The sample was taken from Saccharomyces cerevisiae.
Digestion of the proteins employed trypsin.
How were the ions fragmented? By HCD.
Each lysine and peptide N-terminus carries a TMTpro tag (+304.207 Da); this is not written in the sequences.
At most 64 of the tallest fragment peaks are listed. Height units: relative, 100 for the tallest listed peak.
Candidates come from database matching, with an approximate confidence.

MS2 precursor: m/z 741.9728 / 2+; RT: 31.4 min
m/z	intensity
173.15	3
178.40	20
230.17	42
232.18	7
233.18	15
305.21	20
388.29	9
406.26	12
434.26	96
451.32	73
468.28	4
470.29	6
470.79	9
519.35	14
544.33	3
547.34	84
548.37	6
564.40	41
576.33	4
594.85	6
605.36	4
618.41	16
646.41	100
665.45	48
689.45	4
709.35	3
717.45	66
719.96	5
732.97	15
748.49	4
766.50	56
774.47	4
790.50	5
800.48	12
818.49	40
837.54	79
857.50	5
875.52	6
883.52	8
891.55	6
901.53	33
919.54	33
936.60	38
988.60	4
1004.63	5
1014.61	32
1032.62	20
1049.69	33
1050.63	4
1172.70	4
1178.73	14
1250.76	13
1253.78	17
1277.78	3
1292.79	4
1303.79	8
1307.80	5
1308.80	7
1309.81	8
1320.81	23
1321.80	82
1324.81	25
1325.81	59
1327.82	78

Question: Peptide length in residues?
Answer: Peptide length = 8 residues.

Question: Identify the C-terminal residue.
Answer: Residue: lysine (K).

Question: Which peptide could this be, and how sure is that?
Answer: {"ELVATTLK": "high"}

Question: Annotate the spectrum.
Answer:
- 305.21: tag ion
- 406.26: a1
- 434.26: b1
- 451.32: y1
- 519.35: a2
- 547.34: b2
- 564.40: y2
- 618.41: a3
- 646.41: b3
- 665.45: y3
- 689.45: a4
- 717.45: b4
- 732.97: precursor-H2O^2
- 748.49: y4-H2O
- 766.50: y4
- 790.50: a5
- 800.48: b5-H2O
- 818.49: b5
- 837.54: y5
- 891.55: a6
- 901.53: b6-H2O
- 919.54: b6
- 936.60: y6
- 1004.63: a7
- 1014.61: b7-H2O
- 1032.62: b7
- 1049.69: y7